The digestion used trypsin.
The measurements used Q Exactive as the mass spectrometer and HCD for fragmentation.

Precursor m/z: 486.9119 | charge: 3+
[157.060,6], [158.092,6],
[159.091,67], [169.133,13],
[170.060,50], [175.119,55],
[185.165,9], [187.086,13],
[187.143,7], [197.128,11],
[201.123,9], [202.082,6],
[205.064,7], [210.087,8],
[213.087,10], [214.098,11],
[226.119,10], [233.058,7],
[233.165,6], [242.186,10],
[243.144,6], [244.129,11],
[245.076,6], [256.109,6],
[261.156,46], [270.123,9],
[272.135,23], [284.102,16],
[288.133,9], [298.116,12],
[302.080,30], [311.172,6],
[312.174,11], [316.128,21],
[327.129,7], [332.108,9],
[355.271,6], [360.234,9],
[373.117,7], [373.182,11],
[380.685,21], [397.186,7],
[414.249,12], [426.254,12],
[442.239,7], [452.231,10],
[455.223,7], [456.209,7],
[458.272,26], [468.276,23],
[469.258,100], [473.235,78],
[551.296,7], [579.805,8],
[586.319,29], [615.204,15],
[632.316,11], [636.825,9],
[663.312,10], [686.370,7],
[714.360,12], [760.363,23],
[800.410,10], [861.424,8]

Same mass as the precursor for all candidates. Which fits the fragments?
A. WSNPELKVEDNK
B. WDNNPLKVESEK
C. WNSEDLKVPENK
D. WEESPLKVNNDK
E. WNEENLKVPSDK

Option C, WNSEDLKVPENK.

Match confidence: very strong, 99%
Ions assigned:
  261.16 y2
  244.13 y4(2+)
  586.32 y5
  414.25 y7(2+)
  579.81 y10(2+)
  636.83 y11(2+)
  243.14 y2-18
  284.10 b2-17
  615.20 b5-17
  332.11 internal SED
  159.09 immonium W